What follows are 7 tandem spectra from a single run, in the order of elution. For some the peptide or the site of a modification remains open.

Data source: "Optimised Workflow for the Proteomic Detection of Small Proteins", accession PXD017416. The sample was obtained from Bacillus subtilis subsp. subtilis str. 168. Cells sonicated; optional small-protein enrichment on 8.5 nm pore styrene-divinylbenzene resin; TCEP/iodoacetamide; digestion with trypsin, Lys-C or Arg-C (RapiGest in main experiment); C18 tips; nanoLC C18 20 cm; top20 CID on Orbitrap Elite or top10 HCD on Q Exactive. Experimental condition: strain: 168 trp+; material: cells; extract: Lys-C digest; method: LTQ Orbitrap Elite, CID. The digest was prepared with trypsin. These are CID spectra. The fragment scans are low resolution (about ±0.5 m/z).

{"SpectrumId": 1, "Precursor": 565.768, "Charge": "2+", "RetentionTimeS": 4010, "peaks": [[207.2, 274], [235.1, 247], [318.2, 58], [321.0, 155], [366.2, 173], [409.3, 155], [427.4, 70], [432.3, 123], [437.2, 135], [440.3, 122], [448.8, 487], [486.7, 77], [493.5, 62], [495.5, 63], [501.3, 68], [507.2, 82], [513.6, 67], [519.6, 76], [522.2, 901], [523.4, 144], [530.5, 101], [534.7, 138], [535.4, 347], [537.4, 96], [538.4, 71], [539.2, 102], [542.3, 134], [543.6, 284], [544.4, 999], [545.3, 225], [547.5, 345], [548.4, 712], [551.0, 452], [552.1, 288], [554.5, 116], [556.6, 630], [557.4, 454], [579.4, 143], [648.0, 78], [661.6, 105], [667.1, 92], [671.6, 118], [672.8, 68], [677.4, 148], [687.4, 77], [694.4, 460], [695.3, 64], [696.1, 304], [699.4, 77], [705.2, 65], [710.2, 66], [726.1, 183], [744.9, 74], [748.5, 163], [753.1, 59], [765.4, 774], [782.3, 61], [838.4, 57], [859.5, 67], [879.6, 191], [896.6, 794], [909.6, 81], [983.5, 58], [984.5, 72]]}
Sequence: SFMADFNK[Carbamyl]K
Probability: 85%
Runners-up: SFMADFNKK[Carbamyl] 5%
The doubt is over which residue is modified.
Modified residues: carbamylation on K8
Intensity explained: 41%
Taxon: Bacillus subtilis
Identified fragments (first sequence): a2 = 207.2, b2 = 235.1, y2 = 318.2, b3 = 366.2, y3 = 432.3, b4 = 437.2, y7^2 = 448.8, y8^2 = 522.2, parent-H2O^2 = 556.6, y4 = 579.4, y5-NH3 = 677.4, y5 = 694.4, y5 isotope = 695.3, b6 = 699.4, y6 = 765.4, y7 = 896.6, b8 = 984.5

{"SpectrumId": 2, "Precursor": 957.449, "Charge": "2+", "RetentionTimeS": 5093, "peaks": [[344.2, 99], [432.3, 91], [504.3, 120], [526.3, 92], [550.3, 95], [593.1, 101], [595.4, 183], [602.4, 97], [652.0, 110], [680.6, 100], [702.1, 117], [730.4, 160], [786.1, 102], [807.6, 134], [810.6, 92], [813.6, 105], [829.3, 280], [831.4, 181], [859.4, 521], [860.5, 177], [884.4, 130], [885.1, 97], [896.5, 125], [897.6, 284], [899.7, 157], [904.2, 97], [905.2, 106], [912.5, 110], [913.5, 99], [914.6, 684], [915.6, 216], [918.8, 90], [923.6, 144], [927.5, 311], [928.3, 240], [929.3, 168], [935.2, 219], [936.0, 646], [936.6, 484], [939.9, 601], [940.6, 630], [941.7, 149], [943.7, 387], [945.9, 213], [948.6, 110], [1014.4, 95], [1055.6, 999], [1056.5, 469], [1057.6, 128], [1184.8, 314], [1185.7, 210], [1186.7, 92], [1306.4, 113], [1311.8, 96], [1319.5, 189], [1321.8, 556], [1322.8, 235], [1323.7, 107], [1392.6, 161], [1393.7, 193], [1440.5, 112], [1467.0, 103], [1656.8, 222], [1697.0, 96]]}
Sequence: [Carbamidomethyl]-TVTYAHEPFTDFTEAK
Probability: 70%
Runners-up: none found
Identified fragments: b4-H2O = 504.3, y10^2 = 593.1, y5 = 595.4, b6 = 730.4, a7 = 831.4, b7 = 859.4, b7 isotope = 860.5, parent-H2O^2 = 948.6, y9 = 1055.6, y9 isotope = 1056.5, y10 = 1184.8, y10 isotope = 1185.7, b11 = 1319.5, y11 = 1321.8, y11 isotope = 1322.8, y12 = 1392.6, y14 = 1656.8

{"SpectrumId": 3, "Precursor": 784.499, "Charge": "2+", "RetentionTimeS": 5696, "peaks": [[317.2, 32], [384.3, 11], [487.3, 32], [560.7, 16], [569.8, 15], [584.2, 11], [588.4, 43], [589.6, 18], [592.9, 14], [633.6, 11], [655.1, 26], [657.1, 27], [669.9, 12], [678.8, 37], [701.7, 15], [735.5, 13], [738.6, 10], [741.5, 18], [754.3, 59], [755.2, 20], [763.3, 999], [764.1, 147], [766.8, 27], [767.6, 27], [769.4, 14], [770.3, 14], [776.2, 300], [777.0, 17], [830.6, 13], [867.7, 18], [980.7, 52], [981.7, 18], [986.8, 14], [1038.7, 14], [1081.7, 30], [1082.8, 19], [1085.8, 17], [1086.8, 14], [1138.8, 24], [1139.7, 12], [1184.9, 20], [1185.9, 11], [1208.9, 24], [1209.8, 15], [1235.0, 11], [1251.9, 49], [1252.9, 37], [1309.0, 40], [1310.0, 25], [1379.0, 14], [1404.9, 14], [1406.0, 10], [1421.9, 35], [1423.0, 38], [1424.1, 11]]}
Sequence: [Carbamyl]-VIKVVREITGLGLK
Probability: 85%
Runners-up: VIK[Carbamyl]VVREITGLGLK 5%
The doubt is over which residue is modified.
Modified residues: carbamylation on the N-terminus
Intensity explained: 22%
Taxon: Bacillus subtilis
Identified fragments (first sequence): y3 = 317.2, y5 = 487.3, y6 = 588.4, y6 isotope = 589.6, b12^2 = 655.1, y12^2 = 657.1, b8 = 980.7, b8 isotope = 981.7, b9 = 1081.7, b9 isotope = 1082.8, b10 = 1138.8, b10 isotope = 1139.7, b11 = 1251.9, b11 isotope = 1252.9, b12 = 1309.0, b12 isotope = 1310.0, b13 = 1421.9, b13 isotope = 1423.0

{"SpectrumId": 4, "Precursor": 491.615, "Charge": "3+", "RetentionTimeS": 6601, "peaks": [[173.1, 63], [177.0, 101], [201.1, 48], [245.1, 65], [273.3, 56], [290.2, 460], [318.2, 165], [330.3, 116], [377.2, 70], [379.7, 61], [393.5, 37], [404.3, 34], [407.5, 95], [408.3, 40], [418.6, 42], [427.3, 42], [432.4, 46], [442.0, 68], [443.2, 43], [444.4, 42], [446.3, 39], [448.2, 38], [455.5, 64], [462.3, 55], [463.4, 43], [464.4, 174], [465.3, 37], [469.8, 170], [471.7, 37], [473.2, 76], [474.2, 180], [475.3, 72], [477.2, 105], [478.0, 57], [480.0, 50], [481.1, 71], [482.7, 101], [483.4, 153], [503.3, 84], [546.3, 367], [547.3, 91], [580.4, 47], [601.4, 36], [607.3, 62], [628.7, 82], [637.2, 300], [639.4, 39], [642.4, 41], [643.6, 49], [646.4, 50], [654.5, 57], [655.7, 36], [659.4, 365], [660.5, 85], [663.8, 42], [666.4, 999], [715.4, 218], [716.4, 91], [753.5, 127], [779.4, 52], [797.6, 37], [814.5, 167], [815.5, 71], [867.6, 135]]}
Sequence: SLLESANVLDK[Carbamyl]IK
Probability: 85%
Runners-up: none found
Modified residues: carbamylation on K11
Intensity explained: 33%
Taxon: Bacillus subtilis
Identified fragments: a2 = 173.1, b2 = 201.1, y5^2 = 330.3, y6^2 = 379.7, b9^2 = 464.4, y4 = 546.3, y4 isotope = 547.3, y10^2 = 580.4, b6 = 601.4, y11^2 = 637.2, y5 = 659.4, y5 isotope = 660.5, b7 = 715.4, b7 isotope = 716.4, b8 = 814.5, b8 isotope = 815.5

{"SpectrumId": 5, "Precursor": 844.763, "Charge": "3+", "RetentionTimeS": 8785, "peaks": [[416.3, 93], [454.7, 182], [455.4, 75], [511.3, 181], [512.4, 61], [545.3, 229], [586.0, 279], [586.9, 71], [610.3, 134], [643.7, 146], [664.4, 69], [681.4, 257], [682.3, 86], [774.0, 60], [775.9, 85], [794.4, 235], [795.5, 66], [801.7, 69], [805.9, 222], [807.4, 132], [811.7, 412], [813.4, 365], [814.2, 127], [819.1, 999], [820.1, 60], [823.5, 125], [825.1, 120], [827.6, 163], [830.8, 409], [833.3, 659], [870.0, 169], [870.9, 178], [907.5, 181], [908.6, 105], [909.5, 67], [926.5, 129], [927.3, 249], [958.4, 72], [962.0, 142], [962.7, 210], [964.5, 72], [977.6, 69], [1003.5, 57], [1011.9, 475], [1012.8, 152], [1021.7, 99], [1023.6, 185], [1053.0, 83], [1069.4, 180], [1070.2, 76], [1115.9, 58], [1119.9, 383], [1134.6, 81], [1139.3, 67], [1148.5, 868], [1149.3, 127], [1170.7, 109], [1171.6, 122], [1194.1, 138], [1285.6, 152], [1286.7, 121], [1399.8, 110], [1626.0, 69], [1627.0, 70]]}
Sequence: [Carbamyl]-GHGTDVAIIGGLLDFDTFDERIK
Probability: 85%
Runners-up: none found
Modified residues: carbamylation on the N-terminus
Intensity explained: 56%
Taxon: Bacillus subtilis
Identified fragments: y3 = 416.3, y7^2 or b9^2 = 454.7, b5 = 511.3, y4 = 545.3, y9^2 = 586.0, b6 = 610.3, b7 = 681.4, b7 isotope = 682.3, y13-H2O^2 = 775.9, b8 = 794.4, b8 isotope = 795.5, y6 = 807.4, y22^3 = 811.7, y14^2 or b16^2 = 813.4, y15^2 = 870.0, b9 = 907.5, y16^2 = 926.5, y17^2 = 962.0, b10 = 964.5, b11-H2O = 1003.5, y18^2 = 1011.9, b11 = 1021.7, y8 = 1023.6, y19^2 = 1069.4, y20^2 = 1119.9, b12 = 1134.6, y21-H2O^2 = 1139.3, y21^2 = 1148.5, y9 = 1170.7, b22^2 = 1194.1, y10 = 1285.6, y10 isotope = 1286.7, y14 = 1626.0, y14 isotope = 1627.0

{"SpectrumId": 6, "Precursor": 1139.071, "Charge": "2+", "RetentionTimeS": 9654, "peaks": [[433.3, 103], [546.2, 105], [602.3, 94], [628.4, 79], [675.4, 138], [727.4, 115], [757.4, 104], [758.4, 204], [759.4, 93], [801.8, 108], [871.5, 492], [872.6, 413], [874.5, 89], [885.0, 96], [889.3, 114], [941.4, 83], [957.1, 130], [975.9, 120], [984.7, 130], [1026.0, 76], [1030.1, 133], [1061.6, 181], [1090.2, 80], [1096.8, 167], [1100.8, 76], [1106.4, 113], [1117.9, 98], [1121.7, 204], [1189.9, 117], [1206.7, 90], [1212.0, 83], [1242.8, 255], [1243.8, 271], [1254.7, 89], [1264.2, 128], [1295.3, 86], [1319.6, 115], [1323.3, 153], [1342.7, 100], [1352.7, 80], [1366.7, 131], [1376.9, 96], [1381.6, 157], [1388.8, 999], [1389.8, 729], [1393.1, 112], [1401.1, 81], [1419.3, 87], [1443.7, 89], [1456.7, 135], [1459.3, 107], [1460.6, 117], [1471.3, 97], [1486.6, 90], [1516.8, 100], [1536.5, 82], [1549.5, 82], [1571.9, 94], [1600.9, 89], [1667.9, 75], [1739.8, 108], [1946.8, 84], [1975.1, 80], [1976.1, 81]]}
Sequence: [Carbamyl]-LFELETIPGSLIEC[Carbamidomethyl]IAEGDK
Probability: 40%
Runners-up: none found
Identified fragments: b3 = 433.3, b4 = 546.2, b5 = 675.4, b6-H2O = 758.4, b6-H2O isotope = 759.4, b7-H2O = 871.5, b7 = 889.3, b11 = 1243.8, y13 = 1388.8, y13 isotope = 1389.8

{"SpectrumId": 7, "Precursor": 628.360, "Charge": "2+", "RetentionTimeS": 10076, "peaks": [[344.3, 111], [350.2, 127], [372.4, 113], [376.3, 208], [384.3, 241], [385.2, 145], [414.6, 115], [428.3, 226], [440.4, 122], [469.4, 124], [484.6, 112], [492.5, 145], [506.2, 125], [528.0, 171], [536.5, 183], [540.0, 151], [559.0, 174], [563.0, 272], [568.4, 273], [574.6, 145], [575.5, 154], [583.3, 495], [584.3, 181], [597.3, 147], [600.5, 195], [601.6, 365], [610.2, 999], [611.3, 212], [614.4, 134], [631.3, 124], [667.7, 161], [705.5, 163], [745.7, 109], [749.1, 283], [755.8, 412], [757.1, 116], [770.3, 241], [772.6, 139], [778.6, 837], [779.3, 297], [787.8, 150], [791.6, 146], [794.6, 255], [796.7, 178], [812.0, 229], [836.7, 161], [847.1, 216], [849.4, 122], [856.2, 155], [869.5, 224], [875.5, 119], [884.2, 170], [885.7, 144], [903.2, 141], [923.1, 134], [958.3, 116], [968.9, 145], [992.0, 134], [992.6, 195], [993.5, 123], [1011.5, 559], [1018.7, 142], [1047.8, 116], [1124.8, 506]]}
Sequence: [Carbamyl]-LVEVVEEAVII
Probability: 40%
Runners-up: none found
Identified fragments: y3 = 344.3, b5 = 583.3, b5 isotope = 584.3, y7 = 772.6, b9 = 1011.5, b10 = 1124.8